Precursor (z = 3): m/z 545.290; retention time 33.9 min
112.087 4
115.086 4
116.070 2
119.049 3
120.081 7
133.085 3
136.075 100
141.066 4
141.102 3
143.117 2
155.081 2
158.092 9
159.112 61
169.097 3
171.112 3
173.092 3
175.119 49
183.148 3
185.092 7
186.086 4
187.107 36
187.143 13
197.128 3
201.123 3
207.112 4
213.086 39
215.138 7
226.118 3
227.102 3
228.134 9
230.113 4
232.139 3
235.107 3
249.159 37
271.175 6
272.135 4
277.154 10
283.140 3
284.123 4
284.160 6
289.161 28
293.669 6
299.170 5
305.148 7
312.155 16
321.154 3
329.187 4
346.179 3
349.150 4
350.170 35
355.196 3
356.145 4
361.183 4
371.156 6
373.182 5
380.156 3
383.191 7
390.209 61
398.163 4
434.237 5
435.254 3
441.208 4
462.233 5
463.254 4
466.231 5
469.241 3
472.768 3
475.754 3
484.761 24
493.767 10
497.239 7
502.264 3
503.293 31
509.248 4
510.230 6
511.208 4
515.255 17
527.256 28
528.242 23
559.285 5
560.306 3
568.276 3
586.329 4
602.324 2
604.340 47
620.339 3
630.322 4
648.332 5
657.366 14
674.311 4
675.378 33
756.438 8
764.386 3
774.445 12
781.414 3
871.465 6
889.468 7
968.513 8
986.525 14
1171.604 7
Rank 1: SVYIGGAPDVATLTGGR
Estimated probability: 99%
Not ruled out: n/a
Modifications: none; Chemical formula: C71H116N20O24; Source protein: Basement membrane-specific heparan sulfate proteoglycan core protein (HSPG2, P98160); Protein positions: 4331-4347; Species: Homo sapiens; Measured neutral mass: 1632.848 Da
Interpreted peaks: {"175.12": "y1 +R", "232.14": "y2 +G", "289.16": "y3 +G", "390.21": "y4 +T", "503.29": "y5 +L", "604.34": "y6 +T", "675.38": "y7 +A", "774.45": "y8 +V", "889.47": "y9 +D", "986.53": "y10 +P", "493.77": "y10²⁺", "1171.60": "y13 +GGA", "187.11": "b2 +SV", "350.17": "b3 +Y", "463.25": "b4 +I", "648.33": "b7 +GGA", "158.09": "y1-NH3", "272.14": "y3-NH3", "373.18": "y4-NH3", "586.33": "y6-H2O", "293.67": "y6-H2O²⁺", "657.37": "y7-H2O", "329.19": "y7-H2O²⁺", "756.44": "y8-H2O", "871.47": "y9-H2O", "968.51": "y10-H2O", "484.76": "y10-H2O²⁺", "169.10": "b2-H2O", "502.26": "b5-H2O", "559.29": "b6-H2O", "630.32": "b7-H2O", "159.11": "a2", "620.34": "a7", "143.12": "internal-IG-CO", "155.08": "internal-AT-H2O", "171.11": "internal-IG", "173.09": "internal-AT", "185.09": "internal-PD-CO", "186.09": "internal-GGA", "187.14": "internal-TL-CO", "197.13": "internal-TL-H2O", "213.09": "internal-PD", "215.14": "internal-TL", "226.12": "internal-GAP", "228.13": "internal-IGG", "249.16": "internal-YI-CO", "277.15": "internal-YI", "283.14": "internal-GGAP", "284.12": "internal-APD", "299.17": "internal-IGGA", "312.16": "internal-PDV", "383.19": "internal-APDV", "112.09": "immonium R-NH3", "136.08": "immonium Y"}

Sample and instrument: The material is from Homo sapiens. Experimental condition: material: urine; clinical group: healthy; extract: protein fraction (ultrafiltration retentate, digested); fraction: fraction 3-5; method: LC-MS/MS, Q Exactive. Ion dissociation was performed by HCD.